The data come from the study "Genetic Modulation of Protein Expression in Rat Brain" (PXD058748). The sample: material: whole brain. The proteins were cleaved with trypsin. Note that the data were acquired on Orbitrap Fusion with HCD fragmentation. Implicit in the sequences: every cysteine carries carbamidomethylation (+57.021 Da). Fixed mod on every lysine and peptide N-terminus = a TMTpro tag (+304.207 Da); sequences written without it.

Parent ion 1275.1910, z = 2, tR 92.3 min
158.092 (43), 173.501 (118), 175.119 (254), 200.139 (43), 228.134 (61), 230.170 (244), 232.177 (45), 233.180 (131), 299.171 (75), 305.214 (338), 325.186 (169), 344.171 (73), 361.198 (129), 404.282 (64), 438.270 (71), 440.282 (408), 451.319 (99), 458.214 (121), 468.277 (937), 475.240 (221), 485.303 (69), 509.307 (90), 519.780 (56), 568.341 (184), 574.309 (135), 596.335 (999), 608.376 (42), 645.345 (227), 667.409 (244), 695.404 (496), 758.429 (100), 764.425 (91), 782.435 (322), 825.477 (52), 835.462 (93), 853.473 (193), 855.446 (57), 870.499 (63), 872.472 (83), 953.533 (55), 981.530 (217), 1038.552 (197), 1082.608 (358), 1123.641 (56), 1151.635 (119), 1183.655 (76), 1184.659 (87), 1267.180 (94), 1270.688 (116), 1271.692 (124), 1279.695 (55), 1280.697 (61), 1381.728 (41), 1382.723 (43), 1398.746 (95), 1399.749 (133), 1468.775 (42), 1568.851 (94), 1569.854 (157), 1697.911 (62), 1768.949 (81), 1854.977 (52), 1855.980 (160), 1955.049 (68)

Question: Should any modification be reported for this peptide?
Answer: No, nothing to report.

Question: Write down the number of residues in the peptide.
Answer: A total of 20 residues.

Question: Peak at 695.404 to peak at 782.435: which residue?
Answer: The two peaks differ by 87.031; this matches serine (S), residue mass 87.032.

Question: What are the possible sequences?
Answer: YQVSAQGIQSTPLNLAVNWR
Est. probability: 0.99

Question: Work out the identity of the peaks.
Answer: 175.12 -> y1; 361.20 -> y2; 475.24 -> y3; 574.31 -> y4; 645.35 -> y5; 758.43 -> y6; 872.47 -> y7; 1082.61 -> y9; 1183.66 -> y10; 1270.69 -> y11; 1398.75 -> y12; 1568.85 -> y14; 1854.98 -> y17; 468.28 -> b1; 596.34 -> b2; 695.40 -> b3; 782.44 -> b4; 853.47 -> b5; 981.53 -> b6; 1038.55 -> b7; 1151.64 -> b8; 1279.70 -> b9; 158.09 -> y1-NH3; 344.17 -> y2-NH3; 458.21 -> y3-NH3; 855.45 -> y7-NH3; 1381.73 -> y12-NH3; 764.43 -> b4-H2O; 835.46 -> b5-H2O; 440.28 -> a1; 568.34 -> a2; 667.41 -> a3; 825.48 -> a5; 953.53 -> a6; 1123.64 -> a8; 200.14 -> int QV-CO; 228.13 -> int QV; 299.17 -> int QGI; 325.19 -> int PLN; 438.27 -> int PLNL; 509.31 -> int PLNLA; 608.38 -> int PLNLAV; 305.21 -> cleaved tag; 1184.66 -> y10 iso1; 1271.69 -> y11 iso1; 1280.70 -> b9 iso1; 1382.72 -> y12-NH3 iso1; 1399.75 -> y12 iso1; 1569.85 -> y14 iso1

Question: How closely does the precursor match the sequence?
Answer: By calculation the m/z is 1275.1934, which means an error of -1.9 ppm.